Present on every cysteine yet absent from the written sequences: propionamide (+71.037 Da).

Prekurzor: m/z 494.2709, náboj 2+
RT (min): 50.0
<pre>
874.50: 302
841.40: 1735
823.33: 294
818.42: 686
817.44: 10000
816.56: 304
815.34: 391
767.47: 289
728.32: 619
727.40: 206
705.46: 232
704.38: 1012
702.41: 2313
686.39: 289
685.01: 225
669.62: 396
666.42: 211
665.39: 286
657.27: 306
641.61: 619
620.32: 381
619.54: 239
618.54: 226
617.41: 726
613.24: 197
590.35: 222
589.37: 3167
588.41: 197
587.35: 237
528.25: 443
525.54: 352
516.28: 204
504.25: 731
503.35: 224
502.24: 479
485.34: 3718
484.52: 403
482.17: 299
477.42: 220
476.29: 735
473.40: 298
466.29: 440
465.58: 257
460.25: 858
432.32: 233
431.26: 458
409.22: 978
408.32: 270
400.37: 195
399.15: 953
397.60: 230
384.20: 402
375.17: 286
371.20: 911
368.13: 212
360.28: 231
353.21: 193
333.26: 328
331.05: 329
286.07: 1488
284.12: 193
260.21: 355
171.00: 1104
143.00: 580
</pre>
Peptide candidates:
1. GLDLEEALK	99%
Formula: C43H74N10O16
Calculated monoisotopic mass: 986.5284 Da
Mass error: -1.2 ppm
Explained intensity: 67%
Bonds covered: 7 of 8
Measured neutral mass: 986.527 Da
Residues the ladder does not order: G1-L2
Annotation: 143.00 -> a2; 171.00 -> b2; 260.21 -> y2; 286.07 -> b3; 371.20 -> a4; 399.15 -> b4; 409.22 -> y7^2+; 460.25 -> y4; 485.34 -> precursor-18^2+; 528.25 -> b5; 589.37 -> y5; 590.35 -> y5 isotope; 657.27 -> b6; 702.41 -> y6; 728.32 -> b7; 817.44 -> y7; 818.42 -> y7 isotope; 823.33 -> b8-18; 841.40 -> b8

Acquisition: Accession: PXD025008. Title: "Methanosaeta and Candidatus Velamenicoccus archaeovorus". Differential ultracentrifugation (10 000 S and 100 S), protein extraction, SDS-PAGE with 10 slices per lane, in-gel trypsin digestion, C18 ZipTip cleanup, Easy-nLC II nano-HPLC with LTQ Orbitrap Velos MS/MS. Sample details: run type: fraction series; organism: Methanosaeta and Candidatus Velamenicoccus archaeovorus (enrichment culture); material: cells; medium: methanogenic medium with limonene as carbon source; extract: 10 000 S pellet (10kS cells); fraction: gel slice 10. enzyme=trypsin. Instrument and fragmentation method: LTQ Orbitrap Velos, CID. Fragment m/z values are accurate only to about 0.5.